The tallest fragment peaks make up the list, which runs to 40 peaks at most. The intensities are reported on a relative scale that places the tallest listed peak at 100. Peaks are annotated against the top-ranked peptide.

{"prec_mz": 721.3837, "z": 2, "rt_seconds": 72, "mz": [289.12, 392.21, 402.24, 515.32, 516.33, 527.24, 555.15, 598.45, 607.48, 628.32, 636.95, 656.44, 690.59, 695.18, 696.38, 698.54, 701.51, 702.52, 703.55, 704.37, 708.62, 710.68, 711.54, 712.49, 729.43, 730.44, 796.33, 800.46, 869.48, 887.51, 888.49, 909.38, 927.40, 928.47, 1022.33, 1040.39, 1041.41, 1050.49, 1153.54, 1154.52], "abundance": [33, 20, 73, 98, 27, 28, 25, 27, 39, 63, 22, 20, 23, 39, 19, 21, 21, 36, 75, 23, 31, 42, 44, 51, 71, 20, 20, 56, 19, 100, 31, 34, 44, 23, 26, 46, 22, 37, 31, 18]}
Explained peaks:
* 289.12 = y2 +NR
* 402.24 = y3 +L
* 515.32 = y4 +L
* 628.32 = y5 +L
* 729.43 = y6 +T
* 800.46 = y7 +A
* 887.51 = y8 +S
* 1050.49 = y9 +Y
* 607.48 = y10^2 +Y
* 392.21 = b3 +LDY
* 555.15 = b4 +Y
* 927.40 = b8
* 1040.39 = b9 +L
* 1153.54 = b10 +L
* 869.48 = y8-H2O
* 598.45 = y10-H2O^2
* 796.33 = b7-H2O
* 909.38 = b8-H2O
* 527.24 = a4
* 712.49 = parent-H2O^2
* 516.33 = y4 M+1
* 730.44 = y6 M+1
* 888.49 = y8 M+1
* 928.47 = b8 M+1
* 1041.41 = b9 M+1
* 1154.52 = b10 M+1
Match: LDYYSATLLLNR (99%)
PTMs: none
Precursor mass error: -5.8 ppm
Backbone bonds with an ion: 9 of 11
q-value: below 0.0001
Measured neutral mass: 1440.753 Da

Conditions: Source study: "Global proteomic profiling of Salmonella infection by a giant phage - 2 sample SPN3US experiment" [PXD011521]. The proteins underwent trypsin digestion. Acquisition instrument: LTQ Orbitrap Velos. The fragment scans are low resolution (about ±0.5 m/z).